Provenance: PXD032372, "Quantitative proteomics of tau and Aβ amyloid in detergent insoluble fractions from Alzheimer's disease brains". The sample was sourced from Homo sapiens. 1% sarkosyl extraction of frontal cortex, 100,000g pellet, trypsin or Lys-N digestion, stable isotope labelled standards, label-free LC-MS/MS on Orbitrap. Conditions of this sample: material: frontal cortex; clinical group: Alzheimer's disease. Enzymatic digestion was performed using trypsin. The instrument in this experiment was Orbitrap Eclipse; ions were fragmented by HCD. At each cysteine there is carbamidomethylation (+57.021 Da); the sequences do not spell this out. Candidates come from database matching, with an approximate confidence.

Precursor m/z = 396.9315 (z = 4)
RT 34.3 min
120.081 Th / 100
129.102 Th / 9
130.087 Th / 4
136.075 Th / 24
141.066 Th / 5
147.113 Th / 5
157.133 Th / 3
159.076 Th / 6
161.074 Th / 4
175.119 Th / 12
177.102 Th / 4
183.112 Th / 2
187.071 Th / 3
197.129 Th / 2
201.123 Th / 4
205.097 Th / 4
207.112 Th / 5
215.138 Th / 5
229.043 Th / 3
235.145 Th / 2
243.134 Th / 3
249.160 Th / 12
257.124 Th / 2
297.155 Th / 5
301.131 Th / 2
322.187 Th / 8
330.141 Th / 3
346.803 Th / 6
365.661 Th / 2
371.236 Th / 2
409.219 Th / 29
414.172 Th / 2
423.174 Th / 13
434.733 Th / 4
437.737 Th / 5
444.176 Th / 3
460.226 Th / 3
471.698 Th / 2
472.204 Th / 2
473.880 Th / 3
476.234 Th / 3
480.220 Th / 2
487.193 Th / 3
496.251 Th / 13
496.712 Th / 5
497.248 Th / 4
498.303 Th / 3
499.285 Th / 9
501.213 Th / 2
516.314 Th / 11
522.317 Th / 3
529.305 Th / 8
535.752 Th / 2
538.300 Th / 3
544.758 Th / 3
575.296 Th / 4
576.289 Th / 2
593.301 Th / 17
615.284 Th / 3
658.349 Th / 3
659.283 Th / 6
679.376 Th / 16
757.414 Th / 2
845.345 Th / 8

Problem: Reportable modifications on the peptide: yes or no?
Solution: No reportable modification.

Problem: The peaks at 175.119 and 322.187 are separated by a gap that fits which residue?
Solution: Peak-to-peak difference 147.068; matches phenylalanine (F), residue mass 147.068.

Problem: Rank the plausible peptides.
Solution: FGEYHKDDPSSFR
Conf.: 99%

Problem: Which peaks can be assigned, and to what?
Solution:
m/z 120.081: imm F
m/z 136.075: imm Y
m/z 159.076: int(GE-CO)
m/z 175.119: y1
m/z 177.102: a2
m/z 187.071: int(GE)
m/z 205.097: b2
m/z 297.155: y5^2+
m/z 301.131: int(YH)
m/z 322.187: y2
m/z 409.219: y3
m/z 476.234: y8^2+
m/z 487.193: int(GEYH)
m/z 496.251: y4
m/z 496.712: b8^2+
m/z 535.752: y9-H2O^2+
m/z 544.758: y9^2+
m/z 575.296: y5-H2O
m/z 593.301: y5

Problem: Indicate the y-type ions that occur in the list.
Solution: y1, y2, y3, y4, y5, y8 and y9.

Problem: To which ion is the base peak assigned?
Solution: m/z: 120.081 | Ion: imm F | Description: the immonium ion of phenylalanine

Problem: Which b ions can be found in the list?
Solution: b2 and b8.

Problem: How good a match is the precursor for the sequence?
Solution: m/z (calc) = 396.9324; error = -2.3 ppm.